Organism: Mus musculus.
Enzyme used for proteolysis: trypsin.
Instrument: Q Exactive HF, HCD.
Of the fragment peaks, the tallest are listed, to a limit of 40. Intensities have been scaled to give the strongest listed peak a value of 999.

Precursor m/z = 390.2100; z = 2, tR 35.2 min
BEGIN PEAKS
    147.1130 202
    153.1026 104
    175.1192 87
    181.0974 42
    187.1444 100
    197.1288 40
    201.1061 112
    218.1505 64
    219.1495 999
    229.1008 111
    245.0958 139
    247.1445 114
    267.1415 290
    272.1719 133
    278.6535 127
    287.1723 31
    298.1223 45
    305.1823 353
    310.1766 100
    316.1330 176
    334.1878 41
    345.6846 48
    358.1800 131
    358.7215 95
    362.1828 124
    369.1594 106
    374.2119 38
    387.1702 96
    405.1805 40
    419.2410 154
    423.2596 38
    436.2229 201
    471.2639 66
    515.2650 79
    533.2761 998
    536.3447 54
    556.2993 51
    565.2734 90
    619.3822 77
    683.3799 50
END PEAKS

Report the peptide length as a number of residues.
7 residues in total.

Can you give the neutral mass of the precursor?
778.405 Da, calculated as (m/z − 1.00728) × 2.

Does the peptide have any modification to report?
Modifications to report: none.

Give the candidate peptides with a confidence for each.
#1 FVPMSAK (almost certain, 99%)

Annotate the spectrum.
147.1130 = y1; 197.1288 = int VP; 201.1061 = int PM-CO; 218.1505 = y2; 219.1495 = a2; 229.1008 = int PM; 247.1445 = b2; 267.1415 = y5^2+; 287.1723 = y3-H2O; 298.1223 = int PMS-H2O; 305.1823 = y3; 316.1330 = int PMS; 387.1702 = int PMSA; 436.2229 = y4; 515.2650 = y5-H2O; 533.2761 = y5